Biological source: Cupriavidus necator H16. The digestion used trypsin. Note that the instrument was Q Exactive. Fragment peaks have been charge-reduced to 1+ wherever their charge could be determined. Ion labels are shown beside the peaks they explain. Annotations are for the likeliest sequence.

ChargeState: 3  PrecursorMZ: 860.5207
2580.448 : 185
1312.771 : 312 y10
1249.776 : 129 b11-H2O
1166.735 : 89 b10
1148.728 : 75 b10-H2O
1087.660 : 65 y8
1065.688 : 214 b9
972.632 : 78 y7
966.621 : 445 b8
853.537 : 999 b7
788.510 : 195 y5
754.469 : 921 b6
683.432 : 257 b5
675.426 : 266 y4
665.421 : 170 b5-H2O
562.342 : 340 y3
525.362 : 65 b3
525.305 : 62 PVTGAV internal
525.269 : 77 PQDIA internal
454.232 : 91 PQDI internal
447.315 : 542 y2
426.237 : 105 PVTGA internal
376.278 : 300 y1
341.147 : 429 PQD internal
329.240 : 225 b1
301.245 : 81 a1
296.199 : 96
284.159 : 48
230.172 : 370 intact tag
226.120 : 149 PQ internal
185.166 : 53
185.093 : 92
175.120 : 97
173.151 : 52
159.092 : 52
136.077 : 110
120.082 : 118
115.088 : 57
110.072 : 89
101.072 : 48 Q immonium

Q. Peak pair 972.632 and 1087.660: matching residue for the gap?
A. Gap 115.028: aspartate (D), residue mass 115.027.

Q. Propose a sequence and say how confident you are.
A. {"[TMT6plex]-VPVTGAVIVTTPQDIALLDAK[TMT6plex]": "confident, 99%"}